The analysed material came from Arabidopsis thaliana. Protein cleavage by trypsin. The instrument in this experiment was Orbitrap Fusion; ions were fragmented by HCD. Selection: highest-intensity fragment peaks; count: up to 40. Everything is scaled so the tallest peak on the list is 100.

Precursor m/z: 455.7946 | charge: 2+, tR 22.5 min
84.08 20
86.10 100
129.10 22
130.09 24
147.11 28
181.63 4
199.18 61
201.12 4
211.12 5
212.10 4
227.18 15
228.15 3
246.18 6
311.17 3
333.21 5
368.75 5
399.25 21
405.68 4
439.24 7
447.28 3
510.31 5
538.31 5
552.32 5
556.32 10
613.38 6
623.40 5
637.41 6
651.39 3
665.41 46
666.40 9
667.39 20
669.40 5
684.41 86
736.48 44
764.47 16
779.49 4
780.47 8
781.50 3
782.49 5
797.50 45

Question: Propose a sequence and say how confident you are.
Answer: LLARPNVK, near certain

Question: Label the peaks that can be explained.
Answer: {"y_1 +K": 147.11, "y_2 +V": 246.18, "y_5 +RPN": 613.38, "y_6 +A": 684.41, "y_7 +L": 797.50, "y_7 2+": 399.25, "b_2 +LL": 227.18, "b_6": 665.41, "b_6 2+": 333.21, "b_7 +V": 764.47, "y_1-H2O": 129.10, "y_1-NH3": 130.09, "y_6-NH3": 667.39, "y_7-NH3": 780.47, "a_2": 199.18, "a_6": 637.41, "a_7": 736.48, "parent-NH3 2+": 447.28, "internal-PN": 212.10, "internal-AR": 228.15, "internal-PNV": 311.17, "internal-ARPN": 439.24, "imm K-NH3": 84.08, "imm L/I": 86.10}

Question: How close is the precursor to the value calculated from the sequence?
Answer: Taking 455.7953 as the calculated m/z, the error equals -1.5 ppm.

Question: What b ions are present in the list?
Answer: b2, b6 and b7.

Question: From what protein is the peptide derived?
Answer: Thiamine thiazole synthase, chloroplastic (THI1, Q38814), residues 173 to 180.